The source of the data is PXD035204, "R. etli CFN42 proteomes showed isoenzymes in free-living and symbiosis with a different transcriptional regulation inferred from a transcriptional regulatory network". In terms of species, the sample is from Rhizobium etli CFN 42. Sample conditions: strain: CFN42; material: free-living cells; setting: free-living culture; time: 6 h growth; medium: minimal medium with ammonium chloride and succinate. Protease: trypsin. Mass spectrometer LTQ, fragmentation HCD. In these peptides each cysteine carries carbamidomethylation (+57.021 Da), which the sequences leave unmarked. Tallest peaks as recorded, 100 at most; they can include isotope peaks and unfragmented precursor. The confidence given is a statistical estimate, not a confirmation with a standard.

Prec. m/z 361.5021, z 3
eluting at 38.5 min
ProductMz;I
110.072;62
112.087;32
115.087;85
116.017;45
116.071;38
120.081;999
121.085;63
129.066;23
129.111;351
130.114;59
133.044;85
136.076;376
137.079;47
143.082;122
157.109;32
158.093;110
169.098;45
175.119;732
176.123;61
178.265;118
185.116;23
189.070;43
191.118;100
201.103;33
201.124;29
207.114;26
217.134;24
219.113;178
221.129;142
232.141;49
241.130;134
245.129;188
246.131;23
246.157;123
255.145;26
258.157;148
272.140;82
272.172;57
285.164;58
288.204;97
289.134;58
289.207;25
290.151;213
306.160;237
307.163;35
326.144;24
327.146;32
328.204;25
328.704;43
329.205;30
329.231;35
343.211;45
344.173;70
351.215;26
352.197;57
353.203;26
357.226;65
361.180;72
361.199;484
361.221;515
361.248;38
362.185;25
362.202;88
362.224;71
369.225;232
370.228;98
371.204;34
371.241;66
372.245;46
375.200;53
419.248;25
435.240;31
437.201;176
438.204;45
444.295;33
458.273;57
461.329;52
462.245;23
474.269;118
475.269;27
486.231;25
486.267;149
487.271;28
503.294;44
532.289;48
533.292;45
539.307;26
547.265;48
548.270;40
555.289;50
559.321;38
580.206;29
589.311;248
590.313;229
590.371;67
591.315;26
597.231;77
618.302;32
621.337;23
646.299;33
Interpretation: TRVECMMR
Assignment confidence: 99%
Next best: nothing close
PTMs: only the fixed ones; Calculated mass: 1081.4831 Da; Mass error: +1.3 ppm; Cleavages seen: 6 of 7; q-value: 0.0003; Measured neutral mass: 1081.484 Da; Residues the ladder does not order: T1-R2
Marked peaks: y1 at 175.119; y2 at 306.160; y3 at 437.201; y4 at 597.231; b2 at 258.157; b3 at 357.226; b4 at 486.267; b5 at 646.299; y1-H2O at 157.109; y1-NH3 at 158.093; y2-NH3 at 289.134; y4-NH3 at 580.206; b2-NH3 at 241.130; a3 at 329.231; a4 at 458.273; a5 at 618.302; imm(R-NH3) at 112.087; imm(C(cam)) at 133.044; y1 13C at 176.123; y2 13C at 307.163; y3 13C at 438.204; b4 13C at 487.271